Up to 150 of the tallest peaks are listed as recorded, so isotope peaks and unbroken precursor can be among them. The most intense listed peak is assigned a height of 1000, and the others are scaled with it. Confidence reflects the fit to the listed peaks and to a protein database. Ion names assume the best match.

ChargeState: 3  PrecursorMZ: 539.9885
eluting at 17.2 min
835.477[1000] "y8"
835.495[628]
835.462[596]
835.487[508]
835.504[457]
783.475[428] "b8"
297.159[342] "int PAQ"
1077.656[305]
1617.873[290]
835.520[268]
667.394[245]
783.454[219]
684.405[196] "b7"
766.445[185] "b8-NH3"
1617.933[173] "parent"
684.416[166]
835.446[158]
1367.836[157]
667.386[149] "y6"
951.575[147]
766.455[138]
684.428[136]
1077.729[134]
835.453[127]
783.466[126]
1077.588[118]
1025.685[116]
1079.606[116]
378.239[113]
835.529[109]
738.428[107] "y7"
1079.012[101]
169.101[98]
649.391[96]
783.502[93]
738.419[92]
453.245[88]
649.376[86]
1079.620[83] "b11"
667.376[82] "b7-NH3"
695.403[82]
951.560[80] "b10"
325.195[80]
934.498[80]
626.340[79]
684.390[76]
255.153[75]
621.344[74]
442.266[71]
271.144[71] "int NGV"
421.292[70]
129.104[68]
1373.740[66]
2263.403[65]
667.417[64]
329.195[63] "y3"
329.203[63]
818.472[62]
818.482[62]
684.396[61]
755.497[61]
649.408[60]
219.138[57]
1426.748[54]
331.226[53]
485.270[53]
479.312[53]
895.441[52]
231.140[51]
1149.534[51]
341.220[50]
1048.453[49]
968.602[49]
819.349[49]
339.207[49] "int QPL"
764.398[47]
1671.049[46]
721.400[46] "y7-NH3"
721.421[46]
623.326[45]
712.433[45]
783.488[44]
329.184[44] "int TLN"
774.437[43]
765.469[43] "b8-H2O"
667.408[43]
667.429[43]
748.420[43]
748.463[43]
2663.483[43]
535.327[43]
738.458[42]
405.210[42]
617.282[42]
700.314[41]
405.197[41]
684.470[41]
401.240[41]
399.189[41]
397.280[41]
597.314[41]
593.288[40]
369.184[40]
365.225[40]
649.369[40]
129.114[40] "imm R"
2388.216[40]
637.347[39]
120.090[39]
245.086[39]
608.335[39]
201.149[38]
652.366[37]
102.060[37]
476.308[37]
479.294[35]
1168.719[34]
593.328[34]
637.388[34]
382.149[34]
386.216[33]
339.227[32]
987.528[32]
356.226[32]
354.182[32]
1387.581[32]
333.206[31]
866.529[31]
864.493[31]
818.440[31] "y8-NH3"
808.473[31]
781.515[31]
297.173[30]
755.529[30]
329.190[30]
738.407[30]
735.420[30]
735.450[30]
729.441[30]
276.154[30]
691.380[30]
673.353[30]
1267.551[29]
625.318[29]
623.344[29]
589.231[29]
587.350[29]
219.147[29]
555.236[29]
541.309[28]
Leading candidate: AKVTLNGVPAQPLGPR
Estimated confidence: 85%
Next best: something unlisted 15%
Calculated mass: 1616.9362 Da
Precursor mass error: +4.6 ppm
Intensity explained: 23%
Cleavages seen: 6 of 15
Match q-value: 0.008
Source protein: Intercellular adhesion molecule 1 (ICAM1, P05362)
Neutral mass: 1616.944 Da
Order taken from the database: A1-G7, P12-L13, G14-R16

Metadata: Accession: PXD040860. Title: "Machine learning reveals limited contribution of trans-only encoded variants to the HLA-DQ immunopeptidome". This one is from Homo sapiens. No protease digestion was performed before the peptides were measured. Data acquired on TripleTOF 5600.